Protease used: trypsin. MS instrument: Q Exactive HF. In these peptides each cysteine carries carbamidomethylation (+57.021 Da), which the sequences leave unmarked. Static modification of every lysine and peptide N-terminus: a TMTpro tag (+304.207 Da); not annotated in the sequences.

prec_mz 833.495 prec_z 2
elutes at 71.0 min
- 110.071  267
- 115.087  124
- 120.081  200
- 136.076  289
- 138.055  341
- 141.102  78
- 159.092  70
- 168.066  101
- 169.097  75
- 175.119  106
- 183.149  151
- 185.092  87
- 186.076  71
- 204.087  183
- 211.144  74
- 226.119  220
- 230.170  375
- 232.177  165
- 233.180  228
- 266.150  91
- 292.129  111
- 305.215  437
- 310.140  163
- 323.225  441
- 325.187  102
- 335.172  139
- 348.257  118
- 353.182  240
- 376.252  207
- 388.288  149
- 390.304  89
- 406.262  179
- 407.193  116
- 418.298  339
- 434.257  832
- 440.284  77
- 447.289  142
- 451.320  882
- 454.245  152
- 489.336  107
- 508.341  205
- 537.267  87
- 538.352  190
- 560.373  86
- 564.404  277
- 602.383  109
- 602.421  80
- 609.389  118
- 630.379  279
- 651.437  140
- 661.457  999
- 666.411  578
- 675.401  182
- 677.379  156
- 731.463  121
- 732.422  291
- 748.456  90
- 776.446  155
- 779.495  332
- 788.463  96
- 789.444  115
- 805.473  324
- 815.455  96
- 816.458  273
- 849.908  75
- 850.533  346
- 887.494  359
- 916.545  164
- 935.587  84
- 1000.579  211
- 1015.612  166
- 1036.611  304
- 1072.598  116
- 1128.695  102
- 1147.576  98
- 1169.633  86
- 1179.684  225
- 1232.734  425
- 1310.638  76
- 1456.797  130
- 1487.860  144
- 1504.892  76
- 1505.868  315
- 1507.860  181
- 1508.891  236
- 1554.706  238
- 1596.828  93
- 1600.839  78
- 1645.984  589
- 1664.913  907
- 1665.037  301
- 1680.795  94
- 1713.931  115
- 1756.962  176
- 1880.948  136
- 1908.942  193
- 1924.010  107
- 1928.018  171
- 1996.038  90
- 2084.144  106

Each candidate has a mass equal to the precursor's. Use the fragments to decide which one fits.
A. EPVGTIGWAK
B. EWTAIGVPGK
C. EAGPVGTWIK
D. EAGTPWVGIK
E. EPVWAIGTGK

EPVWAIGTGK (E). Ion matches (b and y): 5 for A, 4 for B, 5 for C, 4 for D and 13 for E.

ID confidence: 99%
Peak assignments:
- 159.092: imm(W)
- 305.215: cleaved tag
- 406.262: a1
- 434.257: b1
- 451.320: y1
- 454.245: internal-PVWA
- 508.341: y2
- 602.383: a3
- 609.389: y3
- 630.379: b3
- 666.411: y4
- 779.495: y5
- 788.463: a4
- 816.458: b4
- 850.533: y6
- 887.494: b5
- 1000.579: b6
- 1036.611: y7
- 1232.734: y9